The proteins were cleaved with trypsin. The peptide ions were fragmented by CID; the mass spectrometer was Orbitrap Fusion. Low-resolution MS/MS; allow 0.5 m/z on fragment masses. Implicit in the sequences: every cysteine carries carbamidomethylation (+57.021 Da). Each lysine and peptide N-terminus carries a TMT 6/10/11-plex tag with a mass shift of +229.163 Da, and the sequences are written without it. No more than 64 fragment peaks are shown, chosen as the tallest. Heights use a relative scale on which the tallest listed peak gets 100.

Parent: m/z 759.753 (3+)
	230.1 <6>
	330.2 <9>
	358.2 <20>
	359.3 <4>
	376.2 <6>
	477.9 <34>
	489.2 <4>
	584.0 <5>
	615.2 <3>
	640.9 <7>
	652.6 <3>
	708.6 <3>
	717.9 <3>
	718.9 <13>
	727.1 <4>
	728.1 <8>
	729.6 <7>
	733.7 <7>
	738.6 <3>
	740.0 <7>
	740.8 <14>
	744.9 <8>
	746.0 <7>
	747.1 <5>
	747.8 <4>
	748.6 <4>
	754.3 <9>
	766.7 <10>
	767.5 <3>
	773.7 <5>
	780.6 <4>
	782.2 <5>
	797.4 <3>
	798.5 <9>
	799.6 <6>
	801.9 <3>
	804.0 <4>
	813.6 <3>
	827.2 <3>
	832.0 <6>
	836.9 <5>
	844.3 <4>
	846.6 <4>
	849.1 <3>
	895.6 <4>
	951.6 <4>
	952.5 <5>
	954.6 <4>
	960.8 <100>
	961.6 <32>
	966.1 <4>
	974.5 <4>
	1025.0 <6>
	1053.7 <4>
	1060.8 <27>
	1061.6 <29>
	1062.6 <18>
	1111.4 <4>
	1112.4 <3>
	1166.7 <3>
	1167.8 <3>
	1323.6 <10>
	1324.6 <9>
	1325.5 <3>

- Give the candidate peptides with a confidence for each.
  QPCMPMHPDRPLVIK
Certainty: firm, 99%
Alternatives: none in contention

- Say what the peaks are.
  376.2 [y1]; 489.2 [y2]; 798.5 [y5]; 954.6 [y6]; 477.9 [y6++]; 1166.7 [y8]; 584.0 [y8++]; 652.6 [y9++]; 717.9 [y10++]; 766.7 [y11++]; 832.0 [y12++]; 960.8 [y14++]; 358.2 [b1]; 615.2 [b3]; 974.5 [b6]; 1111.4 [b7]; 1323.6 [b9]; 740.8 [b10++]; 330.2 [a1]; 799.6 [y5 iso1]; 1112.4 [b7 iso1]; 1324.6 [b9 iso1]